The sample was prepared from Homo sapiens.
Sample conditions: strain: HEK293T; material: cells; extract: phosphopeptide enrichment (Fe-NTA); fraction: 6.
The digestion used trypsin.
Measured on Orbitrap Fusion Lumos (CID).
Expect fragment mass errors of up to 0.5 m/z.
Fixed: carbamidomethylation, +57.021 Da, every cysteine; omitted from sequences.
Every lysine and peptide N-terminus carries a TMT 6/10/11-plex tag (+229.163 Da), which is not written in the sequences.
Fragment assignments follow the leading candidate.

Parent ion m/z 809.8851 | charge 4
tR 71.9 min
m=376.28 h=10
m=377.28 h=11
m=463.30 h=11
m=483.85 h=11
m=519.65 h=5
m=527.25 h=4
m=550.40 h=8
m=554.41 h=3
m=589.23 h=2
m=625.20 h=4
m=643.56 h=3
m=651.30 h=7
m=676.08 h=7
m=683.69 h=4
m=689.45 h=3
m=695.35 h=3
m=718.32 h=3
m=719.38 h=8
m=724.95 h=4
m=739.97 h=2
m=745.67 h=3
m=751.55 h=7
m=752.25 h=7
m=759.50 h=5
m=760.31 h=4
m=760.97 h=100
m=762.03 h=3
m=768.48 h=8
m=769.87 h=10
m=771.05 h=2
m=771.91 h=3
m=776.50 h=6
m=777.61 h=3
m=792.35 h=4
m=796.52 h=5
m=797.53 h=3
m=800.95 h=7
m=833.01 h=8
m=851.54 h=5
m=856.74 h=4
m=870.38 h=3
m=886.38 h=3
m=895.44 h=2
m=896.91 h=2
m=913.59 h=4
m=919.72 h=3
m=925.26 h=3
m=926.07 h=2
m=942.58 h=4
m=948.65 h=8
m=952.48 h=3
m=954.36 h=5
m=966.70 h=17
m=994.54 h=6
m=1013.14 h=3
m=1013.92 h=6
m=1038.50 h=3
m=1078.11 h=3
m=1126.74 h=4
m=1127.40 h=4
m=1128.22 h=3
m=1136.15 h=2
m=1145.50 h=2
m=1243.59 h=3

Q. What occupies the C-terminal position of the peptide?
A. K = lysine.

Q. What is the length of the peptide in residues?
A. It contains 26 residues.

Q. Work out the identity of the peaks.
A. 376.28 y1 +K, 463.30 y2 +S, 550.40 y3 +S, 966.70 y7, 483.85 y7++, 952.48 y17++, 377.28 b1 +F, 796.52 b5, 768.48 a5 or b11++, 797.53 b5 iso1

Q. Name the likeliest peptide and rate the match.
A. FPPPQELS(ph)QDSFGSQASSAPSMTSSK
Conf.: 95%

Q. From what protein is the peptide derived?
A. AT-rich interactive domain-containing protein 1A (ARID1A, O14497), residues 597 to 622.

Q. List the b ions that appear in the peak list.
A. b1 and b5.

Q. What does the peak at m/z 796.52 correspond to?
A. m/z: 796.52 | Ion: b5 | Description: the first 5 residues (FPPPQ), charge 1+